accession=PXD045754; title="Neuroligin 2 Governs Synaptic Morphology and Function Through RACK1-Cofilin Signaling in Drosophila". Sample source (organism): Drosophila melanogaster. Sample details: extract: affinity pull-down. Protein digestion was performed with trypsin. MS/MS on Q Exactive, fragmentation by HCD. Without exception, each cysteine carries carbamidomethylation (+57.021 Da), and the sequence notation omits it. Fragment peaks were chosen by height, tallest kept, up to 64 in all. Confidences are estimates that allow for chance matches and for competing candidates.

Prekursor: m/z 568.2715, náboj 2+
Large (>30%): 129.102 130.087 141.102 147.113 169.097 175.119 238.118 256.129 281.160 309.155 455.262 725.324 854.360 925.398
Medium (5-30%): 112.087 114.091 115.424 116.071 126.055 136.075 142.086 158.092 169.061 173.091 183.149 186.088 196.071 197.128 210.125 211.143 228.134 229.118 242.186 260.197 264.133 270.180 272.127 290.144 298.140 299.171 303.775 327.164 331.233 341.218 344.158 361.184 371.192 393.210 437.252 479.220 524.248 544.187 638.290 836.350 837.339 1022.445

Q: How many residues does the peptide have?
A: The peptide has 10 residues.

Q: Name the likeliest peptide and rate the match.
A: IPAESNYADR (99%)

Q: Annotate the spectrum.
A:
y1	175.12
y2	290.14
y3	361.18
y4	524.25
y5	638.29
y6	725.32
y7	854.36
y8	925.40
y9	1022.45
b2	211.14
y1-NH3	158.09
y3-NH3	344.16
y7-H2O	836.35
y7-NH3	837.34
b4-H2O	393.21
a2	183.15
internal PAE	298.14
Imm-R-NH3	112.09
Imm-Y	136.08

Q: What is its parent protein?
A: Ectopic P granules protein 5 homolog (Epg5, Q9VE34), residues 2040 to 2049; it is shared, with other genes numbering 1.